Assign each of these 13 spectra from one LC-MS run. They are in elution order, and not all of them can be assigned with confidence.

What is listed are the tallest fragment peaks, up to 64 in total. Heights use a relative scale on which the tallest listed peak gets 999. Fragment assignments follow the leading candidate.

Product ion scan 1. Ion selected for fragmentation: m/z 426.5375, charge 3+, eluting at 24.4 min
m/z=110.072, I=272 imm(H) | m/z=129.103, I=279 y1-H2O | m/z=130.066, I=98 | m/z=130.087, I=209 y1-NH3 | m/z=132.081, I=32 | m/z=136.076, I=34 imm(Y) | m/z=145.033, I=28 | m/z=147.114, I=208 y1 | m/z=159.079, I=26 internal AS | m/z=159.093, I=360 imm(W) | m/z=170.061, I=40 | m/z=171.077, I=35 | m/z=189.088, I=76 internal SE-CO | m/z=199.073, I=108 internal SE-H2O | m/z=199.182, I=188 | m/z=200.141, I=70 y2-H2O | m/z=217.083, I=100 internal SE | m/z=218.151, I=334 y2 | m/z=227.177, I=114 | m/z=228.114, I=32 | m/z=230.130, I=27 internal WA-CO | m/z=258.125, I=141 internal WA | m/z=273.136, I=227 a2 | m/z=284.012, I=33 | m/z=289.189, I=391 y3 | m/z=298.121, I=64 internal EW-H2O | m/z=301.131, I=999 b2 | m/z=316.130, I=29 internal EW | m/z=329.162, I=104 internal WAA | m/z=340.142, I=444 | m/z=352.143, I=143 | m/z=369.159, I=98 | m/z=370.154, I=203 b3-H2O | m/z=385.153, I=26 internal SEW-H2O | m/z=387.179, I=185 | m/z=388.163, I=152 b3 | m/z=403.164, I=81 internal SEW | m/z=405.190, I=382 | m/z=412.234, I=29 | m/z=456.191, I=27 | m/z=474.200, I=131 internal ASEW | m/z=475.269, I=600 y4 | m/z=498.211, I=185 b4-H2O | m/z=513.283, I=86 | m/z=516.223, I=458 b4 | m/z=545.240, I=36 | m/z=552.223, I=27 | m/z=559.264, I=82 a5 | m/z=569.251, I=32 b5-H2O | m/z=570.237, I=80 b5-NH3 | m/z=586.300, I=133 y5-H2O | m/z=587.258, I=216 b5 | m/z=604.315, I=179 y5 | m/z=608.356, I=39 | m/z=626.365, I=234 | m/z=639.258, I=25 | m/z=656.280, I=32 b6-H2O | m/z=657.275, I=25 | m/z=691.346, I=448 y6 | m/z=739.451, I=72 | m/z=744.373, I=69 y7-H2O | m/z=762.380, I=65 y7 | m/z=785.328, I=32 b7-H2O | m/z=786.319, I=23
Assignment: HYSQASEWAAK, probability 0.99
Probably mixed in: ILITGAHK, 2+, precursor 426.77. Ions: b2 227.177, y4 412.234, y5 513.283, y6 626.365, y7 739.451

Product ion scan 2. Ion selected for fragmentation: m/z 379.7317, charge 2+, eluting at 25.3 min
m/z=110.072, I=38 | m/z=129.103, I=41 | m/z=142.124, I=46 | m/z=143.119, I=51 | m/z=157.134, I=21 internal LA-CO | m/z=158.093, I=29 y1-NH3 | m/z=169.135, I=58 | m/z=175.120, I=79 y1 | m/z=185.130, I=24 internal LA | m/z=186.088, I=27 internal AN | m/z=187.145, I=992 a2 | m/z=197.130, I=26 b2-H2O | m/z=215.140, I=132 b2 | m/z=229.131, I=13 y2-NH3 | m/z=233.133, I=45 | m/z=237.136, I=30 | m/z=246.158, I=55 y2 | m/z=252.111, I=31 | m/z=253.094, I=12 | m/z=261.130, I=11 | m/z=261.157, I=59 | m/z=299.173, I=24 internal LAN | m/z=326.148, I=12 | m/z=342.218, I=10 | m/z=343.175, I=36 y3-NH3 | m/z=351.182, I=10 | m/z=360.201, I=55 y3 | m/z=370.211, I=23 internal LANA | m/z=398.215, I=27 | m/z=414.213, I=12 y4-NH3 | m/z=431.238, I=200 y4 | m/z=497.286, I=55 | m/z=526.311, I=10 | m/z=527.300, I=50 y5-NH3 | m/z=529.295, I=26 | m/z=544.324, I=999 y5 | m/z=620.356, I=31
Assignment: TILANAR, probability 0.99

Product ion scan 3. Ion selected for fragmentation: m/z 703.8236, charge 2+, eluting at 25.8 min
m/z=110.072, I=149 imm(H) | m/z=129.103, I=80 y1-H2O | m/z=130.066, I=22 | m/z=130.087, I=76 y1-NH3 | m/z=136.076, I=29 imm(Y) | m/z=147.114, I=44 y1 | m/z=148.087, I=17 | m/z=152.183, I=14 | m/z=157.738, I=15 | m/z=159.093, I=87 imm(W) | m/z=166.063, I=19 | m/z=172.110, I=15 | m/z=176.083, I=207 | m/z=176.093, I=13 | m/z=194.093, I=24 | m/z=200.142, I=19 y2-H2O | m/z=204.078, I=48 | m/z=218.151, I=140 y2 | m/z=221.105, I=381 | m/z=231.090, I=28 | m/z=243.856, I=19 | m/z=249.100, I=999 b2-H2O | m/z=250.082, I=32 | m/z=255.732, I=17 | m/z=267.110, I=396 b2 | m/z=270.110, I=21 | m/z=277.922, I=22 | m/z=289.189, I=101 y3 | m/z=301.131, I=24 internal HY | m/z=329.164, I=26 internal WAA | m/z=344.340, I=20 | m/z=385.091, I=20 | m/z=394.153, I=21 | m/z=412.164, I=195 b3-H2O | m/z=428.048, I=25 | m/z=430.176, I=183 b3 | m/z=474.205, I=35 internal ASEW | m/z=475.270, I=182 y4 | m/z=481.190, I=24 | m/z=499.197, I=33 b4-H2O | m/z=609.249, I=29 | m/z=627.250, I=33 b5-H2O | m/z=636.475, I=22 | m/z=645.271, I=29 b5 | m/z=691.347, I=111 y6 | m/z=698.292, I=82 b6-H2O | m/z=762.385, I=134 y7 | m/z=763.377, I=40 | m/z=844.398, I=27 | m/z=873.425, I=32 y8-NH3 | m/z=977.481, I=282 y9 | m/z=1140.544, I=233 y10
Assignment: EHYSQASEWAAK, probability 0.99

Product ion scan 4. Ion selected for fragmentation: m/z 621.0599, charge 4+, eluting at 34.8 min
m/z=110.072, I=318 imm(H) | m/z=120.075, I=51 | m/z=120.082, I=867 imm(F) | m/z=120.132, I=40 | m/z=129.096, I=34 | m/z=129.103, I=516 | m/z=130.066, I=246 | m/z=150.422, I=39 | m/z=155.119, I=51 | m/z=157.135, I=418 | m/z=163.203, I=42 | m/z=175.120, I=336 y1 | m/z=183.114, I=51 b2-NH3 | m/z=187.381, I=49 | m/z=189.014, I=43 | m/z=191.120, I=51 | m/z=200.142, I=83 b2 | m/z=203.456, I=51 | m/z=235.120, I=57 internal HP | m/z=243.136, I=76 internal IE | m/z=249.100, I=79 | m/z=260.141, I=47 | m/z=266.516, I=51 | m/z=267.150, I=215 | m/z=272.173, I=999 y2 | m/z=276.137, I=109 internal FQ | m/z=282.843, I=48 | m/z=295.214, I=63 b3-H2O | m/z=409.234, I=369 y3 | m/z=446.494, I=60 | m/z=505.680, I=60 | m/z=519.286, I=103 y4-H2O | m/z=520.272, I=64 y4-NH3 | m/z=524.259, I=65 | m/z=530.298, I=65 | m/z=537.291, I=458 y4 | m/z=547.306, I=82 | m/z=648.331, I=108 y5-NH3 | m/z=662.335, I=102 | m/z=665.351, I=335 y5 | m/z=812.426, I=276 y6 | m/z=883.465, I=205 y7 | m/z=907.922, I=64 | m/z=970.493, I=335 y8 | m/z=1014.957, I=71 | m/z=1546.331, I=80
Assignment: KAIEEGVNHM(+15.99)WTVSAFQQHPR, probability 0.90

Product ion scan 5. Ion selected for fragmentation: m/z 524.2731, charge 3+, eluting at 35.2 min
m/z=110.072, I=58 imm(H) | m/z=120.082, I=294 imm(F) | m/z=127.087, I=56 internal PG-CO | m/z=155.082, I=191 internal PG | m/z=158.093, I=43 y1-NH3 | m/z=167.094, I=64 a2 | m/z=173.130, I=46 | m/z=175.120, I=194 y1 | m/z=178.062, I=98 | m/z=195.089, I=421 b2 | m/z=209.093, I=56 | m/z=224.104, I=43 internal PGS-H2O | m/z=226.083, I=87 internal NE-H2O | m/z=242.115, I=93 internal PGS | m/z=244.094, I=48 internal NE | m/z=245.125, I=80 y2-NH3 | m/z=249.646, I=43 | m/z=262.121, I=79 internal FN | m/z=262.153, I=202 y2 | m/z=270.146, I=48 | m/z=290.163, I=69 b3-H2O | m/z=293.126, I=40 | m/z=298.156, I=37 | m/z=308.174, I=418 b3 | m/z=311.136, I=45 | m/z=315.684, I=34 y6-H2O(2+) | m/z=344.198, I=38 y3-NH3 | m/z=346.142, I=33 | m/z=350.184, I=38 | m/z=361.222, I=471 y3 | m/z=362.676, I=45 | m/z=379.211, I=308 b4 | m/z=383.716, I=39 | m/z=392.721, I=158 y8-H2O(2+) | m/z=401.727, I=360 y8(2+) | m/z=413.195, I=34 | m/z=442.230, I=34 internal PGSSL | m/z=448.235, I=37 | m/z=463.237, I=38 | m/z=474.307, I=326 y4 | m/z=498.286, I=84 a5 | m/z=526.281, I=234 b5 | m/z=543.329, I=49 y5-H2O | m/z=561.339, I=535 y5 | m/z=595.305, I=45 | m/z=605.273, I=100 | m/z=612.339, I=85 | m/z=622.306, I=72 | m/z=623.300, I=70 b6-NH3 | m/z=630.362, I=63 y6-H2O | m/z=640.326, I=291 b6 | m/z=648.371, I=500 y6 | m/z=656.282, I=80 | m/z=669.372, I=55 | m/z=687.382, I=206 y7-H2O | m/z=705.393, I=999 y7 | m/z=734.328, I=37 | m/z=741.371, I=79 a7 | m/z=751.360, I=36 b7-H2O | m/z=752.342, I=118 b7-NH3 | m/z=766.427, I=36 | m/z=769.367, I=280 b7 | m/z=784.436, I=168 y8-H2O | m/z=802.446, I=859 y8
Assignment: GHIAFNEPGSSLVSR, probability 0.99

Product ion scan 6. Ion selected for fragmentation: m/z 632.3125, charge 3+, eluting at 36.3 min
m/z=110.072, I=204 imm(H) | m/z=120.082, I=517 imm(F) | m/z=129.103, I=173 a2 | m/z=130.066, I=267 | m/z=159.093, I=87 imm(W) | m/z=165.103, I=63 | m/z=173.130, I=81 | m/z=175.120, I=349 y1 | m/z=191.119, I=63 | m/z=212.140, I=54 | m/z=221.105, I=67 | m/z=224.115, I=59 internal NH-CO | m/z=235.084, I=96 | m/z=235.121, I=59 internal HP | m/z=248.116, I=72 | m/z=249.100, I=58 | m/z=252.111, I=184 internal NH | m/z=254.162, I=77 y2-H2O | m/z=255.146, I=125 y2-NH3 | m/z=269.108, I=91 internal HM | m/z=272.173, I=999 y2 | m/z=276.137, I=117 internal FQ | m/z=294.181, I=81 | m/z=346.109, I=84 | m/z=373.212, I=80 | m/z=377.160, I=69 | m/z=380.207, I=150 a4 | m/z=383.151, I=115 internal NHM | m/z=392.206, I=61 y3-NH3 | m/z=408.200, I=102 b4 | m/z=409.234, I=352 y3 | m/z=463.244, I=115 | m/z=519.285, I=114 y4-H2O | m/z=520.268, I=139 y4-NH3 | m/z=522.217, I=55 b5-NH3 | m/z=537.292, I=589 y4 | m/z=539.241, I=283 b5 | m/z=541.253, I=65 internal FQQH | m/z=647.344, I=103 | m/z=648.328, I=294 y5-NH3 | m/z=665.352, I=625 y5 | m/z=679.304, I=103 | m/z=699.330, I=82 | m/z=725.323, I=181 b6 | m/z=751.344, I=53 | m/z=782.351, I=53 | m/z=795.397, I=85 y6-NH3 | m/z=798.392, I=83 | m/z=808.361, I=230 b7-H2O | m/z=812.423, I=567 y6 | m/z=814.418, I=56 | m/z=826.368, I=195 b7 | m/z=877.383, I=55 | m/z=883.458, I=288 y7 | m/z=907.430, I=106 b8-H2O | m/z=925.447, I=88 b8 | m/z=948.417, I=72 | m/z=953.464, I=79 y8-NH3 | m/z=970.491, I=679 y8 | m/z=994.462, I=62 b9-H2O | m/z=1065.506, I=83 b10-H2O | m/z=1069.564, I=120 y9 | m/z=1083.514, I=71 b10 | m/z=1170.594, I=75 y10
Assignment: GVNHMWTVSAFQQHPR, probability 0.99

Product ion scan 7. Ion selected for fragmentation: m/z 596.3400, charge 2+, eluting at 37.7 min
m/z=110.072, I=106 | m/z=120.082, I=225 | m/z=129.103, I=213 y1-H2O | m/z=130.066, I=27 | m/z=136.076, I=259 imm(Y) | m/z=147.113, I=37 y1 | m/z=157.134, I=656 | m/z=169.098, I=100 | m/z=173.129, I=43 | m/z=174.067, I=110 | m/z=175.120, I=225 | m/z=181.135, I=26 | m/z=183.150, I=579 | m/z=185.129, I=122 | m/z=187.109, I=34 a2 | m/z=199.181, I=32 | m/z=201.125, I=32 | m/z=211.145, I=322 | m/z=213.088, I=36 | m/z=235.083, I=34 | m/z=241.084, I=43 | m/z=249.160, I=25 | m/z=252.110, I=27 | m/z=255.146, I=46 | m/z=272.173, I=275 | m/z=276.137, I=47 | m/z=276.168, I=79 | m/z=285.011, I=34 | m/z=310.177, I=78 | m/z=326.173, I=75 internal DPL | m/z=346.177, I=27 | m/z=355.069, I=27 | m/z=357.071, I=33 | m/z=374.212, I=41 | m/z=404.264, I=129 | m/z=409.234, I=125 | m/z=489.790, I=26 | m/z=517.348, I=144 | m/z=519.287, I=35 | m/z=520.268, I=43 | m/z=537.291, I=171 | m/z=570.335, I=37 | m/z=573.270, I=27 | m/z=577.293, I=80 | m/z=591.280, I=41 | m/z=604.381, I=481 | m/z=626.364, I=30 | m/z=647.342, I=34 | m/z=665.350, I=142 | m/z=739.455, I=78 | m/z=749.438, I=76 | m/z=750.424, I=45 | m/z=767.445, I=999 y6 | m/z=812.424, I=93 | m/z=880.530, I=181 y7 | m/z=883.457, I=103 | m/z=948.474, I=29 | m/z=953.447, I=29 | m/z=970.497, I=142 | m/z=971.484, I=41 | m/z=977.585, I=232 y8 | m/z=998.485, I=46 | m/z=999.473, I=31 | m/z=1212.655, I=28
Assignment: VDPLYSIKEK, probability 0.75

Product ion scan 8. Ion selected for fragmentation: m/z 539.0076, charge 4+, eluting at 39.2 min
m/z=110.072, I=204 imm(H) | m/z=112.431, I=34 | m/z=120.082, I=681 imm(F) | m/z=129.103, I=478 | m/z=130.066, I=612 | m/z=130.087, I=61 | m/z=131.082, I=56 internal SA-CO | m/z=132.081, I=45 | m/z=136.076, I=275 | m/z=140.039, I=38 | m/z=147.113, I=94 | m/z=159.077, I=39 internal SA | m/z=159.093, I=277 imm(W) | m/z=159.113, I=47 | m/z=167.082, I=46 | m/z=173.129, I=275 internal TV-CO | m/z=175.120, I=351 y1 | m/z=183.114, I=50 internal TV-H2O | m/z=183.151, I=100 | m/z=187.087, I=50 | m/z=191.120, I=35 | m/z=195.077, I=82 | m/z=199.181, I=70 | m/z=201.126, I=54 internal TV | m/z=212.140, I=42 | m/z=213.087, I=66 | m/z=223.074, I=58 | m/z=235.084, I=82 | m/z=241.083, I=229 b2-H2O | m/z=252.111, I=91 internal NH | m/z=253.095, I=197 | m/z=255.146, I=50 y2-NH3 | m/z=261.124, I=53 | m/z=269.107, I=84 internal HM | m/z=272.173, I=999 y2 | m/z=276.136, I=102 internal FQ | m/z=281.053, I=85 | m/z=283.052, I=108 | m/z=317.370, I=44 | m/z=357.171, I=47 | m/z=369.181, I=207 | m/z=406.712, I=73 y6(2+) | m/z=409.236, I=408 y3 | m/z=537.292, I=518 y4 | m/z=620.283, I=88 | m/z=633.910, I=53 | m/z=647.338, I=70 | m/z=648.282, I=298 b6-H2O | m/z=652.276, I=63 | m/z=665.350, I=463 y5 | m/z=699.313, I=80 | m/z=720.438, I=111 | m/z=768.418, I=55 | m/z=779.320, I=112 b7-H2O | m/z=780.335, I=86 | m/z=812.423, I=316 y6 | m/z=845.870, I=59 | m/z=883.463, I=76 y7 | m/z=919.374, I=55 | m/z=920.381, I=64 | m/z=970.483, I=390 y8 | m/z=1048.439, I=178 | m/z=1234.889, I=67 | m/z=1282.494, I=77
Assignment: EEGVNHMWTVSAFQQHPR, probability 0.90

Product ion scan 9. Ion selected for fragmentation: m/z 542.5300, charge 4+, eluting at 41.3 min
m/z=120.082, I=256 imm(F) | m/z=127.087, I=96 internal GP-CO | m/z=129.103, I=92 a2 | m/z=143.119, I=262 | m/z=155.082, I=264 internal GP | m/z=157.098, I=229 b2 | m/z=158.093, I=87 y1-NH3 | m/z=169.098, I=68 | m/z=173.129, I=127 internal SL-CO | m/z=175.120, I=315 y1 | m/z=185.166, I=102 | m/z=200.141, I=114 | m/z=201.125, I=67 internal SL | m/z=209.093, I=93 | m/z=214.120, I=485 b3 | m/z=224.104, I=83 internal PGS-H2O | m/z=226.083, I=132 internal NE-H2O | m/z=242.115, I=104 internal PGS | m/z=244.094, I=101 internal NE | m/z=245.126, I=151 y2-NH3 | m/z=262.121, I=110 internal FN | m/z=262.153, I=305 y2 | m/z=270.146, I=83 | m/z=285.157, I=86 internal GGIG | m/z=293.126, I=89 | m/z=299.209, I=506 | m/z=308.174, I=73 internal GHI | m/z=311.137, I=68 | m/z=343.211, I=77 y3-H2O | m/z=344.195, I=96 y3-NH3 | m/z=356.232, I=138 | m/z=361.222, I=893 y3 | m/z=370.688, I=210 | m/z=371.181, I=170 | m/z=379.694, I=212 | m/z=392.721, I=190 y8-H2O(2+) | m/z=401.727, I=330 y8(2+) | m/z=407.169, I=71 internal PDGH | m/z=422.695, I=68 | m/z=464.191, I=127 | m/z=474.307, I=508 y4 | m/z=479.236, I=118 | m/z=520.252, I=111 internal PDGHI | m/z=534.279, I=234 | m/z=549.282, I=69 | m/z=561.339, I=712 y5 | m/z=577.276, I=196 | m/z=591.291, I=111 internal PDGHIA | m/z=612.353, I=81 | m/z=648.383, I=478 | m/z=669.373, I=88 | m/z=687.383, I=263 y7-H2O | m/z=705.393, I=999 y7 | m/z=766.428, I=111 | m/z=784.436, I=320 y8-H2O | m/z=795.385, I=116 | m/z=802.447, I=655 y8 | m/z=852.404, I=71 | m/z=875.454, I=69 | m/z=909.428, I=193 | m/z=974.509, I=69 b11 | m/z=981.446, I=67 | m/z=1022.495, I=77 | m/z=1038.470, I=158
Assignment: VGGIGPDGHIAFNEPGSSLVSR isolated at M+1, probability 0.55; VGGIGPDGHIAFN(+0.98)EPGSSLVSR, probability 0.35
The 1 Da shift has two readings: isotope or deamidation.

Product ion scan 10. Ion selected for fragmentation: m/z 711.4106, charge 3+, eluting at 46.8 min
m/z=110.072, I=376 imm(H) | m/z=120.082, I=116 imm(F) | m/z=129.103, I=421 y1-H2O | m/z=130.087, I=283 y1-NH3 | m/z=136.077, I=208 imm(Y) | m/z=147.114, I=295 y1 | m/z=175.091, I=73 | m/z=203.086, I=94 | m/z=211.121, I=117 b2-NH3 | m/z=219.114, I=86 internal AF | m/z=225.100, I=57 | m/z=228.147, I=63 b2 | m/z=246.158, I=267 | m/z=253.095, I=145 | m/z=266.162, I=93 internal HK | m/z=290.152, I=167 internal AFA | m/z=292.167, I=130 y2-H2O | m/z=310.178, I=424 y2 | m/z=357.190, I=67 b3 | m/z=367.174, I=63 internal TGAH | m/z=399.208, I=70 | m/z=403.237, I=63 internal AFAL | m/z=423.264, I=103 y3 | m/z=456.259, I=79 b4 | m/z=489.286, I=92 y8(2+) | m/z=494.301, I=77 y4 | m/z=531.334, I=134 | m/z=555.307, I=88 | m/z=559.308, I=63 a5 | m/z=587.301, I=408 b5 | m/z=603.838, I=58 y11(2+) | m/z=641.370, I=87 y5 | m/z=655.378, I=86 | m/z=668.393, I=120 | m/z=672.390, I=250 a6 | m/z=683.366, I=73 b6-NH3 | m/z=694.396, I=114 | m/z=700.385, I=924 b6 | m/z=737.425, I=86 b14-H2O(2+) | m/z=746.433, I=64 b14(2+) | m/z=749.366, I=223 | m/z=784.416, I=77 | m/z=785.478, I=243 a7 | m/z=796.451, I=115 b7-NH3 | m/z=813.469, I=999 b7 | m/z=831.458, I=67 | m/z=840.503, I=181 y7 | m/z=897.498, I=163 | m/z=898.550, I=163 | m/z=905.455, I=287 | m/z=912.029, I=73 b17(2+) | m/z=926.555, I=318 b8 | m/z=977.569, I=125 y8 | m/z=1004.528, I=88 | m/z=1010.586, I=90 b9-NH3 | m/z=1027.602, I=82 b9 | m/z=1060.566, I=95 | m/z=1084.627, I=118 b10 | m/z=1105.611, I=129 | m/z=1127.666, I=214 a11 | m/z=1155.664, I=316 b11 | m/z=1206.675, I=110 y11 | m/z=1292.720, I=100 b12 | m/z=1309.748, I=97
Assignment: AREVMILITGAHKAFALYK, probability 0.99

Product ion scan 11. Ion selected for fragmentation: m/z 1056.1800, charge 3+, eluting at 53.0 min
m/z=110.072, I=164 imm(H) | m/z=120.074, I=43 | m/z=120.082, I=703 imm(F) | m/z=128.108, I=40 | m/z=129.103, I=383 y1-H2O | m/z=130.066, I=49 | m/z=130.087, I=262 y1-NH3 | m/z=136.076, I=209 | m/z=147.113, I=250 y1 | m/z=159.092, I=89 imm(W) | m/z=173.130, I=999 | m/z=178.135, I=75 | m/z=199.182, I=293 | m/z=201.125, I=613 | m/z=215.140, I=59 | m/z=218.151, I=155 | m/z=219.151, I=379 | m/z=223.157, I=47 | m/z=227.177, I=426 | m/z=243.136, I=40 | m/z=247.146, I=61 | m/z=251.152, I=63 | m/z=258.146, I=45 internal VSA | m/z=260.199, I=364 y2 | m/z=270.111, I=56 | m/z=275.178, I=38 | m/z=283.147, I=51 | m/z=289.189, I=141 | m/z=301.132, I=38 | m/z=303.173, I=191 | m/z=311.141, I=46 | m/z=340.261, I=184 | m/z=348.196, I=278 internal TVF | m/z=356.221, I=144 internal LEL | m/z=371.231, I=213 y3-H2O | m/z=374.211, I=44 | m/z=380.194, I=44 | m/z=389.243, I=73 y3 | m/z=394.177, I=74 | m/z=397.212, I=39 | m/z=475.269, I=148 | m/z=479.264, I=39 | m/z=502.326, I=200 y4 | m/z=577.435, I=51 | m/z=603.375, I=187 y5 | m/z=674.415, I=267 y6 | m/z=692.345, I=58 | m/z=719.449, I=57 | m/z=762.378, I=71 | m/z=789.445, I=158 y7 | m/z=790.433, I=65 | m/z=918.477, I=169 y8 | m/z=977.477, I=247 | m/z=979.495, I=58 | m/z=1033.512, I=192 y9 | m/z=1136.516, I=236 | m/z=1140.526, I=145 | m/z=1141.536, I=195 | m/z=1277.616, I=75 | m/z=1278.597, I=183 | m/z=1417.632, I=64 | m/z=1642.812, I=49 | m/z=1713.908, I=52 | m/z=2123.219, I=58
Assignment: (+42.01)-M(+15.99)WTVSAFQQHPRTVFVC(+57.02)DEDATLELK, probability 0.90

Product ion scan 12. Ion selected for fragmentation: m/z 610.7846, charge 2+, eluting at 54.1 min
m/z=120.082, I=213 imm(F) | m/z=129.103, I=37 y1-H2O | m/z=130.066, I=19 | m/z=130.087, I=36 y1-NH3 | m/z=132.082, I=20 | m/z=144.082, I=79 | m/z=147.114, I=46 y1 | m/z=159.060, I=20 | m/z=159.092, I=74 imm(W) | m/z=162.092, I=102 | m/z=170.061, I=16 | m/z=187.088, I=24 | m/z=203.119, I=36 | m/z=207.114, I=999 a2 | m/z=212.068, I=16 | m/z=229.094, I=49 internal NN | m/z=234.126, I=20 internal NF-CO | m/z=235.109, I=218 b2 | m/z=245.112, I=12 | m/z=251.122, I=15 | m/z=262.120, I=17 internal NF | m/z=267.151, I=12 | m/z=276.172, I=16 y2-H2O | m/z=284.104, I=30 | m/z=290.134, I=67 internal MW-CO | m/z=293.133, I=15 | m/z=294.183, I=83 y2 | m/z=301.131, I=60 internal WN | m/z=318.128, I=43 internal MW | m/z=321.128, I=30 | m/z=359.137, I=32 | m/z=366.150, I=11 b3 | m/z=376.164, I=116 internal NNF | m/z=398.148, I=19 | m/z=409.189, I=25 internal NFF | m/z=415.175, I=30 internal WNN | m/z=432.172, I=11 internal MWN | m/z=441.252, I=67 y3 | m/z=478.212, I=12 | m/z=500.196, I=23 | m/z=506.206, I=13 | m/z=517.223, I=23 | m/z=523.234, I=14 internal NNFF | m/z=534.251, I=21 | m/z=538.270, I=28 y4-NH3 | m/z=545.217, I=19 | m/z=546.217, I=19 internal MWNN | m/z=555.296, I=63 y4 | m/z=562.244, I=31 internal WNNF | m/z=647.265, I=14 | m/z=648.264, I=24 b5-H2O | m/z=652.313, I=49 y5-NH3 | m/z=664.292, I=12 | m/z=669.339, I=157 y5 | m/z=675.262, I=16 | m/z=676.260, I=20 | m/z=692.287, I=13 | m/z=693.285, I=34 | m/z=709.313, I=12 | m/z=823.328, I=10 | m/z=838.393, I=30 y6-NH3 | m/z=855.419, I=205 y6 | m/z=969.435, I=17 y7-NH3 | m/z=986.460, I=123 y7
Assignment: SFMWNNFFK, probability 0.99

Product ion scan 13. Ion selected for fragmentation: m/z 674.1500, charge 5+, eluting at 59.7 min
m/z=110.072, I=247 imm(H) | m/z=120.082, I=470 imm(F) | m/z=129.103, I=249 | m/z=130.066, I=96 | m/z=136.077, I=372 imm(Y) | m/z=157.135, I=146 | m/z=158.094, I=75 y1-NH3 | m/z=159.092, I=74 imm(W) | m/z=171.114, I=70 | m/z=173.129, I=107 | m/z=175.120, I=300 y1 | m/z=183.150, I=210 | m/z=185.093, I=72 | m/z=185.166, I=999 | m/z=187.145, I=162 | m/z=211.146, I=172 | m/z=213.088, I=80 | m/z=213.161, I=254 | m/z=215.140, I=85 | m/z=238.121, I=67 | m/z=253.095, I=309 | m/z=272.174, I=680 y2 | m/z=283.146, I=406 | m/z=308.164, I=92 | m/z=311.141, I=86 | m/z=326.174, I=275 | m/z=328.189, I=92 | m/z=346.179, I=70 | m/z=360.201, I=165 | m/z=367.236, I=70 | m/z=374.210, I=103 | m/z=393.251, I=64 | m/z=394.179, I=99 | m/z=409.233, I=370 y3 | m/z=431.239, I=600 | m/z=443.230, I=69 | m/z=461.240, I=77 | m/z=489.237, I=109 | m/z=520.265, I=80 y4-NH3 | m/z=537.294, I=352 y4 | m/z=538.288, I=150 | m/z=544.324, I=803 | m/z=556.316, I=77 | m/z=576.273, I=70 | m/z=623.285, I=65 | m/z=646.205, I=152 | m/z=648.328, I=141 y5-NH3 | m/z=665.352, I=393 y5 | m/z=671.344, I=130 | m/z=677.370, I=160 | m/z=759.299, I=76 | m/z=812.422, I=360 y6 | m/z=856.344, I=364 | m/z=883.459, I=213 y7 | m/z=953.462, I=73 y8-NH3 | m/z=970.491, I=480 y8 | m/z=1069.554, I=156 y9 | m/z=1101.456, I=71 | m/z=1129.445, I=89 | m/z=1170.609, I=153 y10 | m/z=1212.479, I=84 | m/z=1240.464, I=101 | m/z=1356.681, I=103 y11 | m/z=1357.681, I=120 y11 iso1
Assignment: AHKAFALYKAIEEGVNHMWTVSAFQQHPR, probability 0.90

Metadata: The analysed material came from Homo sapiens. The fragments were produced by HCD.